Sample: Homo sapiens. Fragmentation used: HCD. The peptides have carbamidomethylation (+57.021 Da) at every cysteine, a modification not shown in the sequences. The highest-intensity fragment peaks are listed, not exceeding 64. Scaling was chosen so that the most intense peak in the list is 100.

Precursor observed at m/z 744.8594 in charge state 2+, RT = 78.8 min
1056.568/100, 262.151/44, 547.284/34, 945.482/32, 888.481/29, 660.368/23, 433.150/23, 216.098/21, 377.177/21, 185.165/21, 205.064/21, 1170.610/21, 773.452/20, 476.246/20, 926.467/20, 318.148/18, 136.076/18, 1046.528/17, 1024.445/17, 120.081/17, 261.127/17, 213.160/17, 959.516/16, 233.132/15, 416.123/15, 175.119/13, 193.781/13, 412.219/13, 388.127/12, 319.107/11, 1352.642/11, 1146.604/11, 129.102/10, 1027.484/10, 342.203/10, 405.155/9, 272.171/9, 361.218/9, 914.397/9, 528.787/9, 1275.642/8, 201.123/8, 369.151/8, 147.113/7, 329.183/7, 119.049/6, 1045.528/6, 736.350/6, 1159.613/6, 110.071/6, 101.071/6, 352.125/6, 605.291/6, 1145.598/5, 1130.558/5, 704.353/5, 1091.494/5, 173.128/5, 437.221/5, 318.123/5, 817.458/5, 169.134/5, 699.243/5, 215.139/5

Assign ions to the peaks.
y1 = 175.119 | b2 = 205.064 | y2 = 262.151 | b3 = 319.107 | int. DLL = 342.203 | b4-CH4SO = 369.151 | y3 = 377.177 | a4 = 405.155 | b4-NH3 = 416.123 | b4 = 433.150 | y4 = 476.246 | y10 2+ = 528.787 | y5 = 547.284 | y6 = 660.368 | b7-NH3 = 699.243 | precursor-NH3 2+ = 736.350 | y7 = 773.452 | y8 = 888.481 | y9 = 959.516 | y10 = 1056.568 | y11 = 1170.610

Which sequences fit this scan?
M[Oxidation]GNNPADLLAVDSR (confidence 99%)

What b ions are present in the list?
b2, b3 and b4.